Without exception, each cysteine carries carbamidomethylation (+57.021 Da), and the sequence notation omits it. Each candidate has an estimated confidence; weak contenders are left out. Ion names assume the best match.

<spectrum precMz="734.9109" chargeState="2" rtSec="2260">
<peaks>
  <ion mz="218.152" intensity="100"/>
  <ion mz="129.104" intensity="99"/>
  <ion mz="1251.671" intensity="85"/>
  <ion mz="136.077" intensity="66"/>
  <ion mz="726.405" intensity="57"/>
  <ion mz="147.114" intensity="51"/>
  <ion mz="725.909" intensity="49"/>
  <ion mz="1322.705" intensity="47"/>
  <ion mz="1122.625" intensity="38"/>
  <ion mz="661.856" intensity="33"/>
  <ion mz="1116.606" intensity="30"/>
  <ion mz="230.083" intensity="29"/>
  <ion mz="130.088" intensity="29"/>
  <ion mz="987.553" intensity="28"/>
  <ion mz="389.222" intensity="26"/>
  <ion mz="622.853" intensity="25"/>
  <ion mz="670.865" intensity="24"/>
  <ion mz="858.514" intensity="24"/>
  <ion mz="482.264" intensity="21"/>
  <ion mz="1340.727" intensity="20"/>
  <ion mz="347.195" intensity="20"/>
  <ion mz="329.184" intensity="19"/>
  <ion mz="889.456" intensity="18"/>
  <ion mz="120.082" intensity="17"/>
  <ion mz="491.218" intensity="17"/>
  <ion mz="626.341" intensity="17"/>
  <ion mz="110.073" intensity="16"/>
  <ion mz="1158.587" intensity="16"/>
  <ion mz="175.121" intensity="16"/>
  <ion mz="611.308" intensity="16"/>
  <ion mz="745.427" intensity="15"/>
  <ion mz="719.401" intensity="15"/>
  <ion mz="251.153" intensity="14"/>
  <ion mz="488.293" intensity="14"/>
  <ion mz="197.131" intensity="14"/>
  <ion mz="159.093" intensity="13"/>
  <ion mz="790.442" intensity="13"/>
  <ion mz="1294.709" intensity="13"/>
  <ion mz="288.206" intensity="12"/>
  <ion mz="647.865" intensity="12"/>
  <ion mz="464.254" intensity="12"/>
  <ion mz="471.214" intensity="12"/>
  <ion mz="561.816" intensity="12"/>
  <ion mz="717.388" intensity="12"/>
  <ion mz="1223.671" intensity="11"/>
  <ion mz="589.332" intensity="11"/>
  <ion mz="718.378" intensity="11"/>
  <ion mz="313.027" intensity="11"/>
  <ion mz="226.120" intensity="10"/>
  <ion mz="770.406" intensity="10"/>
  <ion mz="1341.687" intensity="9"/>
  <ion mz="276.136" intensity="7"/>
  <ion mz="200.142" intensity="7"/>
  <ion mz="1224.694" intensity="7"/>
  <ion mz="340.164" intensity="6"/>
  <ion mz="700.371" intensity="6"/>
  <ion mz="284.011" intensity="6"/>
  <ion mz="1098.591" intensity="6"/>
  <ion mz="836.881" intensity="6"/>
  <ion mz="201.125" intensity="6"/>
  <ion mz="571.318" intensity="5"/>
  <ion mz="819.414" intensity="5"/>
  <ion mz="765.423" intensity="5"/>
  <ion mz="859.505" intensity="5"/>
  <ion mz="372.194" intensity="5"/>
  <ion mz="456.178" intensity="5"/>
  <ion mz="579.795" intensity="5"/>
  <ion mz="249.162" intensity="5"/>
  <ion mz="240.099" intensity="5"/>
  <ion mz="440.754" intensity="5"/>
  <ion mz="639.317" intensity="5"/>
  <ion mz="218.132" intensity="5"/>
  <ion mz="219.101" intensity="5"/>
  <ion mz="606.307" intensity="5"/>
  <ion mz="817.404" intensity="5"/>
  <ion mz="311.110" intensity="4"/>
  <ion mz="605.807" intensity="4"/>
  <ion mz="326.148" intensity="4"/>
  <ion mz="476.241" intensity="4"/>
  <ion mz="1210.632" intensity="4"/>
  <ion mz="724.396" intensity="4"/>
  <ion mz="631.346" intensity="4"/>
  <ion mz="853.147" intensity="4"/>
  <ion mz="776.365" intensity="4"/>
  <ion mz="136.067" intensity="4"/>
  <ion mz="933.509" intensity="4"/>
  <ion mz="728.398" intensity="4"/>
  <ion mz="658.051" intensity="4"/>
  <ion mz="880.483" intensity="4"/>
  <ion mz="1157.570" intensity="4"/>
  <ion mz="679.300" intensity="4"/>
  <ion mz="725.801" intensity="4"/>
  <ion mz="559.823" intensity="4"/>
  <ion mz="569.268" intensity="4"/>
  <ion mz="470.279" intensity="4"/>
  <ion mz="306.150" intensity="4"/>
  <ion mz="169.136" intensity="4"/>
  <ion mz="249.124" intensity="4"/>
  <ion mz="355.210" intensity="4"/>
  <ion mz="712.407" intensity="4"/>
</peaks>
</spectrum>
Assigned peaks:
129.104 y1-H2O
130.088 y1-NH3
147.114 y1
197.131 a2
200.142 y2-H2O
201.125 y2-NH3
218.152 y2
329.184 y3-H2O
347.195 y3
440.754 b7(2+)
464.254 b4-H2O
476.241 y4
482.264 b4
488.293 b8-H2O(2+)
561.816 b9(2+)
571.318 y5-H2O
589.332 y5
611.308 b5
622.853 y10(2+)
626.341 b10(2+)
661.856 b11(2+)
724.396 b6
725.909 prec-H2O(2+)
726.405 prec-NH3(2+)
728.398 y6-NH3
745.427 y6
858.514 y7
987.553 y8
1098.591 y9-H2O
1116.606 y9
1122.625 b9
1223.671 a10
1251.671 b10
1294.709 a11
1322.705 b11
Candidate: (pyro)-QLKEELRLEEAK
Estimated probability: 99%
Chemical formula: C64H109N17O22; Precursor mass error: +9.5 ppm; Share of listed intensity explained: 60%; Bonds covered: 10 of 11; Protein's organism: Homo sapiens; Observed mass: 1467.807 Da; Order not fixed by the main ion series: Q1-L2

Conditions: The sample material stems from Homo sapiens. Proteins were proteolysed with trypsin. Fragmentation by HCD.